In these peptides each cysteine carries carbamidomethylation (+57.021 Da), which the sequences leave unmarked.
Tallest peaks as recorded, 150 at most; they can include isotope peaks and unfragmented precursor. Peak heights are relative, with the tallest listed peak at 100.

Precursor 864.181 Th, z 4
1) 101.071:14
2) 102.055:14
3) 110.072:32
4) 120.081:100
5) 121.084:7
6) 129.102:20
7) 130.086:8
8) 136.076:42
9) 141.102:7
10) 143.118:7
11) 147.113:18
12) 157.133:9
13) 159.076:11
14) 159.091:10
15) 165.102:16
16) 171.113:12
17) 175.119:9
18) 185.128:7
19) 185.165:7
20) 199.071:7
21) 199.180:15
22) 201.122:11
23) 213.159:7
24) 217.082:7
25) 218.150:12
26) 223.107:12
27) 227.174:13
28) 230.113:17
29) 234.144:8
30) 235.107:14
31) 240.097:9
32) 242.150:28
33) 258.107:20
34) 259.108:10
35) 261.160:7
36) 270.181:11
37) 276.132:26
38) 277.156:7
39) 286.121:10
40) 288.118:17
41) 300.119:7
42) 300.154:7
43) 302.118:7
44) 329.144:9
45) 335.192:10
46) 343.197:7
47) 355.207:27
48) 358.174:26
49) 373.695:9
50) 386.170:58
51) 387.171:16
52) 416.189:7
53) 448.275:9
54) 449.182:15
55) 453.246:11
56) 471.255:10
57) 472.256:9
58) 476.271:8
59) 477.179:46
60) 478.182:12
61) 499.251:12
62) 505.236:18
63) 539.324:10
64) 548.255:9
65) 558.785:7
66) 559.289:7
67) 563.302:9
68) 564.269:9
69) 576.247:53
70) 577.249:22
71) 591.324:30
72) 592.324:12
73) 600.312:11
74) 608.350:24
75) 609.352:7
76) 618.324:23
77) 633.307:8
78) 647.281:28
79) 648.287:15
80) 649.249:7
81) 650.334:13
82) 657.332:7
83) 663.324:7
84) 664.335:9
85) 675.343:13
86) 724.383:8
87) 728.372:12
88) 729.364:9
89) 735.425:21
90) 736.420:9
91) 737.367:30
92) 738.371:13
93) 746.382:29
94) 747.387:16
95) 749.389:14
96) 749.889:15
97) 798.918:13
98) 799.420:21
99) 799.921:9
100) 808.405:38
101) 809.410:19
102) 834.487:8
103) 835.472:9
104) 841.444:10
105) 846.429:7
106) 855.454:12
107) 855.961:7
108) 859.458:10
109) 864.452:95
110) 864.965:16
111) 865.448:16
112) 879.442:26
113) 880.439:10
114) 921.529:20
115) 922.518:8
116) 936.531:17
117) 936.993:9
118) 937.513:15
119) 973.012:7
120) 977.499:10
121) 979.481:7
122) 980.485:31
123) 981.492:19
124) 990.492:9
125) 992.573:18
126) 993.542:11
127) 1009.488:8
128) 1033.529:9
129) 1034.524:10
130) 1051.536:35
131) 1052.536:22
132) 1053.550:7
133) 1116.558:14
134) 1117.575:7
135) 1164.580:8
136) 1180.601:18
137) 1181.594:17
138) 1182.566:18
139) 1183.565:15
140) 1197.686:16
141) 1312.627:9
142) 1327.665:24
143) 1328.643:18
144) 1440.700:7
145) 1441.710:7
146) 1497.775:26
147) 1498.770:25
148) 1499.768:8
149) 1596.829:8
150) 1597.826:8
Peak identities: no ion series assigned
Likeliest peptide: no reliable match
Neutral mass: 3452.695 Da

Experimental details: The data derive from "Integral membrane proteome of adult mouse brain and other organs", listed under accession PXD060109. The sample is from Mus musculus. Recorded for this sample: genotype: wild type; material: lung; extract: integral membrane fraction (carbonate-extracted); time: adult. Peptides were generated by digestion with trypsin.